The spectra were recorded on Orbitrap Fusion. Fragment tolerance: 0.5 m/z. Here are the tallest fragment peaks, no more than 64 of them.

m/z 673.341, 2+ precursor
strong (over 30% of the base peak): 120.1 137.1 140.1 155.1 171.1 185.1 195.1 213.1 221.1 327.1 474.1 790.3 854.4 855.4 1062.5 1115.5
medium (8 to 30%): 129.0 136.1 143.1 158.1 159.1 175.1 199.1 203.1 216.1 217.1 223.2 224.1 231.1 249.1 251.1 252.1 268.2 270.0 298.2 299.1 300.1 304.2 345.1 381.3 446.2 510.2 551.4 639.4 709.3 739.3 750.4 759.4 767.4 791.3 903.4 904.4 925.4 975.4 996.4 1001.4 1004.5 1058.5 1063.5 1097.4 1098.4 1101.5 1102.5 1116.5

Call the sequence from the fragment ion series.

In neutral form, the 2+ precursor at m/z 673.341 has a mass of 1344.667 Da.

y-ion ladder, read starting at the C-terminus, from H2O plus a proton (19.018):
y ion 155.1: +136.1 = residues left unassigned
y ion 268.2: +113.1 = L/I
y ion 381.3: +113.1 = L/I
y ion 510.2: +128.9 = E
y ion 639.4: +129.2 = E
y ion 767.4: +128.0 = K/Q
y ion 854.4: +87.0 = S
y ion 1001.4: +147.0 = F
y ion 1058.5: +57.1 = G
y ion 1115.5: +57.0 = G
Whole peptide (MH+) minus the last y ion: 230.2 = tentatively D + D, or E + T, or M + V, order unknown

b series | from N-terminus | start H+ (1.007):
b2 231.1: +230.1 = tentatively D + D, or E + T, or M + V, order unknown
b ion 345.1: +114.0 = possibly N, or G + G

Combined: [gap 230.1]GGFS(K/Q)EELL[gap 136.1]. These steps give only the mass of each gap. L = Leu or Ile.

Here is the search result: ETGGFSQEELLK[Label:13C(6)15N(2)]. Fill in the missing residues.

230.1 Da is ET, whose residues add up to 230.090.
136.1 Da is K[Label:13C(6)15N(2)], whose residues add up to 136.109.
Its calculated mass is 1344.665 Da, and the precursor gives 1344.667.

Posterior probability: 99%
Ions assigned:
immonium F	120.1
y1-18	137.1
y1	155.1
a2	203.1
b2-18	213.1
b2	231.1
y2-17	251.1
y2	268.2
b3-18	270.0
b4-18	327.1
b4	345.1
y3	381.3
b5-18	474.1
y4	510.2
y5	639.4
y6	767.4
y7	854.4
y7 M+1	855.4
y8	1001.4
y9	1058.5
y10	1115.5
y10 M+1	1116.5